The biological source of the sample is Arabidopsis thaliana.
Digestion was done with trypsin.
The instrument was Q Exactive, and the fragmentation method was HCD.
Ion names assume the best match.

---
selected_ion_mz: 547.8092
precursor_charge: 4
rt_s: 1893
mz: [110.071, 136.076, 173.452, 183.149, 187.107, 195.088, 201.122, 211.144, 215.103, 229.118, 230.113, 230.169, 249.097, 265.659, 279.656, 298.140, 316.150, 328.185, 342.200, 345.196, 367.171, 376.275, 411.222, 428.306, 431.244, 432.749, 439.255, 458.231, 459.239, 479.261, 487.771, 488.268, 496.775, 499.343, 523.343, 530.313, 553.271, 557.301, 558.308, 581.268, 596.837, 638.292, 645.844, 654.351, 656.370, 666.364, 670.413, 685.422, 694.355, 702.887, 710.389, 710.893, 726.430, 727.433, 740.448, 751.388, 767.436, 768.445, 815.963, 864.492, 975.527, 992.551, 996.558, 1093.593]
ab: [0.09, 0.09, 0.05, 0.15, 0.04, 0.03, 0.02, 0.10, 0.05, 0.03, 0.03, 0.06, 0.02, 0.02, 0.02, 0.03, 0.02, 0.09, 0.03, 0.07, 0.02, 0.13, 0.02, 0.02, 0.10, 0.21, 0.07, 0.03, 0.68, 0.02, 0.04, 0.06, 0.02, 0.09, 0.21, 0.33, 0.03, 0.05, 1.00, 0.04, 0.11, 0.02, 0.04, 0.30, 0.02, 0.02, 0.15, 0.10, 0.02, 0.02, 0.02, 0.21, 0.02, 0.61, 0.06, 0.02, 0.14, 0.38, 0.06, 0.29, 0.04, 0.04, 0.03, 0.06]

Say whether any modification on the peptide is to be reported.
Yes, it carries a TMT 6/10/11-plex tag on the N-terminus and a TMT 6/10/11-plex tag on K15.

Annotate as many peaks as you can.
376.275: y1
523.343: y2
670.413: y3
727.433: y4
864.492: y5
432.749: y5++
992.551: y6
496.775: y6++
1093.593: y7
596.837: y8++
654.351: y9++
710.893: y10++
767.436: y11++
815.963: y12++
345.196: b1
459.239: b2
558.308: b3
768.445: b5
996.558: b7
975.527: y6-NH3
488.268: y6-NH3++
751.388: b12-NH3++
431.244: a2
530.313: a3
740.448: a5
183.149: int(PL-CO)
187.107: int(DV-CO)
195.088: int(HG)
201.122: int(VT)
211.144: int(PL)
215.103: int(DV)
229.118: int(ID)
230.113: int(TQ)
298.140: int(DVT-H2O)
316.150: int(DVT)
328.185: int(IDV)
342.200: int(LID)
367.171: int(TQH)
439.255: int(PLID)
110.071: imm(H)
230.169: cleaved tag

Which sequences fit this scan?
(tmt)-DNVPLIDVTQHGFFK(tmt) - firm, 99%

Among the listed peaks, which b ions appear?
b1, b2, b3, b5 and b7.

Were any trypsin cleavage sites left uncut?
There are none.

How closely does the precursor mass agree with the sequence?
We calculate m/z 547.8096, so the error is -0.8 ppm.

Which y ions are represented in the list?
y1, y2, y3, y4, y5, y6, y7, y8, y9, y10, y11 and y12.